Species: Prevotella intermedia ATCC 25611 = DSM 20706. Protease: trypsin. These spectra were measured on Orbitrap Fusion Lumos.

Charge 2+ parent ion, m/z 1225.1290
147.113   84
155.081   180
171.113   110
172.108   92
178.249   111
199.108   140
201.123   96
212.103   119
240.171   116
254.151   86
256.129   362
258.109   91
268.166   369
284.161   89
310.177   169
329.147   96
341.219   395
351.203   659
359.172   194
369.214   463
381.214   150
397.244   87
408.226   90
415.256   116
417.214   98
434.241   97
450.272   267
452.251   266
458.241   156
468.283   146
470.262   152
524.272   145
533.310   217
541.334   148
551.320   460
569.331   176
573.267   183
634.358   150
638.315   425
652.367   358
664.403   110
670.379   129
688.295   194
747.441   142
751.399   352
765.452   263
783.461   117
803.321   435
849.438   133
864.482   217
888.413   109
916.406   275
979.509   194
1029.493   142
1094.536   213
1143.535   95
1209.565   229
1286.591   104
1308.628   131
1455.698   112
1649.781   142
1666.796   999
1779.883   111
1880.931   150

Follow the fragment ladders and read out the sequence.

Precursor m/z 1225.1290, charge 2+, neutral mass 2448.243 Da.

Beginning at water plus a proton (19.018), read the y ions from the C-terminus:
y1 147.113: +128.095 = K
y2 310.177: +163.064 = Y
y3 381.214: +71.037 = A
y4 524.272: +143.058 = E(+14.02)
y5 638.315: +114.043 = N
y6 751.399: +113.084 = L/I
y7 864.482: +113.083 = L/I
y8 979.509: +115.027 = D
y9 1094.536: +115.027 = D
y10 1209.565: +115.029 = D
y11 1308.628: +99.063 = V
y12 1455.698: +147.070 = F
y14 1666.796: +211.098 = a mass that would fit N + P
y15 1779.883: +113.087 = L/I
y16 1880.931: +101.048 = T
The gap from the last y ion to the whole peptide (MH+) is 568.32, which corresponds to a gap, not read here

b series, N-terminal residue first, counted from a proton (1.007):
b2 199.108: +198.101 = a mass that would fit P + T
b3 256.129: +57.021 = G
b4 369.214: +113.085 = L/I
b5 470.262: +101.048 = T
b6 569.331: +99.069 = V
b7 670.379: +101.048 = T
b8 783.461: +113.082 = L/I

So far the sequence reads [198.101]GLTVTL[211.098]FVDDDLLNE[Methyl]AYK, with masses in place of the unread parts. Each L may be isoleucine.

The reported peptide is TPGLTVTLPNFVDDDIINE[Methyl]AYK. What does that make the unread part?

Gap 198.101 -> TP (198.100)
Gap 211.098 -> PN (211.096)
Whole peptide: calculated 2448.242 Da, measured 2448.243.

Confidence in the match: 0.90
Identified fragments:
147.113	y1
310.177	y2
381.214	y3
524.272	y4
638.315	y5
751.399	y6
864.482	y7
979.509	y8
1094.536	y9
1209.565	y10
1308.628	y11
1455.698	y12
1666.796	y14
1779.883	y15
1880.931	y16
199.108	b2
256.129	b3
369.214	b4
470.262	b5
569.331	b6
670.379	b7
783.461	b8
1649.781	y14-NH3
351.203	b4-H2O
452.251	b5-H2O
551.320	b6-H2O
652.367	b7-H2O
765.452	b8-H2O
171.113	a2
341.219	a4
541.334	a6
155.081	internal PG
201.123	internal TV
212.103	internal PN
258.109	internal NE[Methyl]
268.166	internal PGL
329.147	internal NE[Methyl]A
359.172	internal PNF
415.256	internal LTVT
458.241	internal PNFV
468.283	internal PGLTV
573.267	internal PNFVD
688.295	internal PNFVDD